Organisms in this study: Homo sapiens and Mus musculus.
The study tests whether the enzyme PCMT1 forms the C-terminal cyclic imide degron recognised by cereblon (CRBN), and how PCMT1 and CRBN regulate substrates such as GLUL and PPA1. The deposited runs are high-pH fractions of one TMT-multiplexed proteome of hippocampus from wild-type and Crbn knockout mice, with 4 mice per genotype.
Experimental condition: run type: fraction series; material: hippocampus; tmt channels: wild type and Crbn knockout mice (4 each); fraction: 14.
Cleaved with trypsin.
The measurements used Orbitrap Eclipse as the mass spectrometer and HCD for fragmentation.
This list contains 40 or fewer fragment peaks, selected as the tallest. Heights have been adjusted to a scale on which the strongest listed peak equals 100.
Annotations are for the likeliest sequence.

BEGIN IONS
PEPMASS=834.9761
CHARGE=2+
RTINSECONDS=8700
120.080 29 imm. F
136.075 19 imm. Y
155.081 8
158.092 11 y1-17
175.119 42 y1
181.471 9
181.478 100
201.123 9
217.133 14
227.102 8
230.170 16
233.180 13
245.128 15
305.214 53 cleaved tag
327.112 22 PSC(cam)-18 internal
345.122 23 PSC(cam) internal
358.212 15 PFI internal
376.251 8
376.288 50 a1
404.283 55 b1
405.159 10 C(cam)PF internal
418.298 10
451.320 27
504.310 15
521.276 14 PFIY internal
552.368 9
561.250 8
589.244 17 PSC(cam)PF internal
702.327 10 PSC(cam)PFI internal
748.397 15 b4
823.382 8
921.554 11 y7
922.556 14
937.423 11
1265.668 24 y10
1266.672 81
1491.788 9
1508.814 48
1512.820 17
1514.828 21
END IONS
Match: (tmtpro)-VPSC(cam)PFIYIIR, 90%
Molecular formula: C73[13C]7H126N16[15N]2O18S; Precursor error: -1.0 ppm; Explained intensity: 47%; Bonds covered: 3 of 10; Precursor neutral mass: 1667.938 Da; Order not shown by the fragments: P2-C4, P5-I10